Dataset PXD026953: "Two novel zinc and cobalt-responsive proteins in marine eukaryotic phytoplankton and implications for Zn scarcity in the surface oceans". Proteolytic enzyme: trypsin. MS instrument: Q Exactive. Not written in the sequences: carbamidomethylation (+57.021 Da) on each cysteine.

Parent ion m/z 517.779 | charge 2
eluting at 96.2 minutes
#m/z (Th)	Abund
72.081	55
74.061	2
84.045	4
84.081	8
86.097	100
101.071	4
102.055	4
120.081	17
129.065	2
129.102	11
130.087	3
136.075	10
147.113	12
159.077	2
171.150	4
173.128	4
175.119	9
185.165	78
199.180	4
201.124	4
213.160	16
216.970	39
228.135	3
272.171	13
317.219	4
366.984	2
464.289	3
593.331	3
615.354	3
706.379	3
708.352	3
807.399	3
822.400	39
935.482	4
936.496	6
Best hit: VINDEFGIK - moderate / VINDEFGLK - very weak
Measured neutral mass: 1033.543 Da
Fragment annotation for the leading candidate: 147.113 -> y1, 317.219 -> y3, 464.289 -> y4, 593.331 -> y5, 708.352 -> y6, 822.400 -> y7, 935.482 -> y8, 213.160 -> b2, 129.102 -> y1-H2O, 130.087 -> y1-NH3, 185.165 -> a2, 228.135 -> int. IN, 72.081 -> imm. V, 84.045 -> imm. E-H2O, 84.081 -> imm. K-NH3, 86.097 -> imm. L/I, 102.055 -> imm. E, 120.081 -> imm. F